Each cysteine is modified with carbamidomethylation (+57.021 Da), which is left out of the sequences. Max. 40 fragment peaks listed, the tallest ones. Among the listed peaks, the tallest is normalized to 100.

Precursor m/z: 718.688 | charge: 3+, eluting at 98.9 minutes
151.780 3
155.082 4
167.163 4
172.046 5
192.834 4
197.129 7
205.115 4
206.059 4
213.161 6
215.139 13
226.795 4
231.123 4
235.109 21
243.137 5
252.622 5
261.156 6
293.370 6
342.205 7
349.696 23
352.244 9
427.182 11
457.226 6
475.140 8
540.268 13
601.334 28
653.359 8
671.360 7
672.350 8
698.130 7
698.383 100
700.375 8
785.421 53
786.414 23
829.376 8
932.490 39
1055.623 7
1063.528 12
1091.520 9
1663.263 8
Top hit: ELSDLLDFSAMFSPPVNSGK [fairly high, 90%]
Mods: none
Explained intensity: 70%
Cleavages seen: 7 of 19
Protein match: Transcription factor 12 (TCF12, Q99081)
Protein's organism: Homo sapiens
Order taken from the database: E1-L2, S3-L6, D7-A10, P15-K20
Annotation:
151.780 3 ?
155.082 4 ?
167.163 4 ?
172.046 5 ?
192.834 4 ?
197.129 7 int PV
205.115 4 ?
206.059 4 ?
213.161 6 ?
215.139 13 a2
226.795 4 ?
231.123 4 ?
235.109 21 int FS
243.137 5 b2
252.622 5 ?
261.156 6 ?
293.370 6 ?
342.205 7 int DLL
349.696 23 y7++
352.244 9 ?
427.182 11 b4-H2O
457.226 6 ?
475.140 8 ?
540.268 13 b5-H2O
601.334 28 y6
653.359 8 b6-H2O
671.360 7 b6
672.350 8 ?
698.130 7 ?
698.383 100 y7
700.375 8 ?
785.421 53 y8
786.414 23 ?
829.376 8 ?
932.490 39 y9
1055.623 7 ?
1063.528 12 y10
1091.520 9 b10
1663.263 8 ?

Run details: Biological source: Homo sapiens. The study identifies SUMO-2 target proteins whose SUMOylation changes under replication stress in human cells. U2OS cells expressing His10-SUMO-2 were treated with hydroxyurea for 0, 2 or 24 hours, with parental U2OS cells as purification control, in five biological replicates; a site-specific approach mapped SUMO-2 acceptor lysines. Recorded for this sample: strain: U2OS; treatment: hydroxyurea; time: 24 h; extract: His10-SUMO-2 conjugate purification (denaturing). Proteins were subjected to digestion with trypsin. The method of fragmentation was HCD.